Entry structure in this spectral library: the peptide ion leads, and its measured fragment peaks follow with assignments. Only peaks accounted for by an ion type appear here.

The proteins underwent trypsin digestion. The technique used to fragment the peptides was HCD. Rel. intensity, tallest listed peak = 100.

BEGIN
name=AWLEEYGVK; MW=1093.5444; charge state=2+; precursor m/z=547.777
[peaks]
129.103 | 18 (y1-H2O)
130.086 | 12 (y1-NH3)
136.076 | 15 (imm Y)
147.113 | 21 (y1)
157.098 | 2 (int. GV)
159.092 | 25 (imm W)
215.140 | 7 (int. LE-CO)
221.092 | 2 (int. YG)
230.129 | 79 (a2)
243.135 | 13 (int. LE)
246.182 | 7 (y2)
258.124 | 69 (b2)
259.094 | 5 (int. EE)
265.120 | 2 (int. EY-CO)
275.104 | 2 (int. EY-H2O)
293.116 | 3 (int. EY)
303.204 | 25 (y3)
320.161 | 3 (int. YGV)
350.136 | 4 (int. EYG)
372.178 | 9 (int. LEE)
404.147 | 4 (int. EEY-H2O)
422.155 | 2 (int. EEY)
466.267 | 33 (y4)
479.179 | 5 (int. EEYG)
503.750 | 3 (y8-NH3²⁺)
577.296 | 3 (y5-H2O)
595.311 | 22 (y5)
706.342 | 8 (y6-H2O)
724.352 | 50 (y6)
819.430 | 3 (y7-H2O)
837.437 | 100 (y7)
END
Match probability: 99%

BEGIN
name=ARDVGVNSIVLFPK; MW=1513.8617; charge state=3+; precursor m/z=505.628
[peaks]
112.087 | 5 (imm R-NH3)
120.081 | 100 (imm F)
129.103 | 36 (y1-H2O)
130.086 | 12 (y1-NH3)
147.113 | 29 (y1)
226.156 | 17 (y2-H2O)
244.166 | 97 (y2)
297.158 | 4 (int. NSI-H2O)
300.194 | 7 (int. SIV)
315.168 | 4 (int. NSI)
326.247 | 5 (int. IVL)
343.176 | 7 (b3)
400.211 | 7 (b8²⁺)
442.239 | 5 (b4)
499.263 | 52 (b5)
570.337 | 36 (a6)
598.333 | 45 (b6)
603.390 | 35 (y5)
676.367 | 7 (b13-NH3²⁺)
712.376 | 22 (b7)
716.474 | 8 (y6)
771.414 | 16 (a8)
781.396 | 20 (b8-H2O)
799.404 | 20 (b8)
803.505 | 7 (y7)
899.528 | 4 (y8-H2O)
912.490 | 5 (b9)
END
Match probability: 99%

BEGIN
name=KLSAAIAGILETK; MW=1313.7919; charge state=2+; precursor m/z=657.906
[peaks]
129.103 | 100 (y1-H2O)
130.087 | 14 (y1-NH3)
147.113 | 24 (y1)
224.176 | 5 (b2-H2O)
225.161 | 3 (b2-NH3)
230.116 | 5 (int. SAA)
230.149 | 5 (y2-H2O)
242.151 | 5 (int. IAG)
242.187 | 7 (b2)
248.161 | 20 (y2)
343.200 | 5 (int. LSAA)
359.197 | 6 (y3-H2O)
377.203 | 7 (y3)
490.290 | 12 (y4)
660.395 | 12 (y6)
712.444 | 5 (b8)
731.430 | 17 (y7)
825.526 | 8 (b9)
844.519 | 10 (y8)
915.561 | 8 (y9)
986.584 | 6 (y10)
1055.607 | 4 (y11-H2O)
1073.621 | 27 (y11)
1186.717 | 8 (y12)
END
Match probability: 99%